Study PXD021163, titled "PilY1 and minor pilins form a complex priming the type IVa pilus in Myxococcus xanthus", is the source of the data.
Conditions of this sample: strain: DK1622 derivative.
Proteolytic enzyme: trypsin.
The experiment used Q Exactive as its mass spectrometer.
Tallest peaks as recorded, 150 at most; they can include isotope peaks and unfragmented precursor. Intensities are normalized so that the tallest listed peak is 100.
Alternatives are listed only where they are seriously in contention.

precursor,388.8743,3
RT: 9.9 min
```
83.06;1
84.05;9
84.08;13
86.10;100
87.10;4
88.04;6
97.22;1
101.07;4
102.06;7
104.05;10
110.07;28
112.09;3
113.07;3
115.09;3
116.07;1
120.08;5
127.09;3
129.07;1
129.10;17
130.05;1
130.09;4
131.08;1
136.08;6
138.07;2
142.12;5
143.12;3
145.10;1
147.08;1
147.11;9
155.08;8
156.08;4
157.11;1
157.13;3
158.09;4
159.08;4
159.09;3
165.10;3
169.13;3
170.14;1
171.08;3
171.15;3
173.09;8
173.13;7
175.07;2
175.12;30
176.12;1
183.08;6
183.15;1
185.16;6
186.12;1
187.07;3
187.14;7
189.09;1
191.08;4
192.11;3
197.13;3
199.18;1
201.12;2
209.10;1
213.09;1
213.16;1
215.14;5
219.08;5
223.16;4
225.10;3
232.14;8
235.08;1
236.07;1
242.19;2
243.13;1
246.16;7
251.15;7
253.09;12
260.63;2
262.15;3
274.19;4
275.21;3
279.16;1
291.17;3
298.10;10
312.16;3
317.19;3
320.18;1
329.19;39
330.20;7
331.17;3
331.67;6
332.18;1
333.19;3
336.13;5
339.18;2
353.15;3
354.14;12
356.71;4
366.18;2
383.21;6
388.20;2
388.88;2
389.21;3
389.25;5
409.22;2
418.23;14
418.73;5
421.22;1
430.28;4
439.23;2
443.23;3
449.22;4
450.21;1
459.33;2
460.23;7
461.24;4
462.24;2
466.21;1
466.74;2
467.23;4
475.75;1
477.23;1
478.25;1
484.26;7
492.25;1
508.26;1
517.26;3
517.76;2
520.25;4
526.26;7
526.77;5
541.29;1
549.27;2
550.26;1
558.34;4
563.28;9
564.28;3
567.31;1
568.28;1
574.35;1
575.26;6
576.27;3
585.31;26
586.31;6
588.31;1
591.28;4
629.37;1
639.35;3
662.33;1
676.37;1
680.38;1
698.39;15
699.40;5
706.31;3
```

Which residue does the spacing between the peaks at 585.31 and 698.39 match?
gap=113.08; residue=leucine or isoleucine (L/I); residue mass=113.08

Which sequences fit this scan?
ITDHLTTHAR (prob. 99%)

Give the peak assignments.
175.12	y1 +R
246.16	y2 +A
383.21	y3 +H
192.11	y3(2+)
484.26	y4 +T
585.31	y5 +T
698.39	y6 +L
418.23	y7(2+) +H
279.16	y7(3+)
475.75	y8(2+) +D
526.26	y9(2+) +T
215.14	b2 +IT
467.23	b4 +DH
460.23	b8(2+)
157.11	y1-18
158.09	y1-17
567.31	y5-18
568.28	y5-17
680.38	y6-18
409.22	y7-18(2+)
466.74	y8-18(2+)
517.26	y9-18(2+)
197.13	b2-18
449.22	b4-18
187.14	a2
439.23	a4
209.10	internal HA
223.16	internal HL-28
225.10	internal DH-28
251.15	internal HL
253.09	internal DH
336.13	internal TDH-18
354.14	internal TDH
86.10	immonium L/I
88.04	immonium D
110.07	immonium H
112.09	immonium R-17
87.10	immonium L/I iso1
176.12	y1 iso1
418.73	y7(2+) iso1
517.76	y9-18(2+) iso1
526.77	y9(2+) iso1
586.31	y5 iso1
699.40	y6 iso1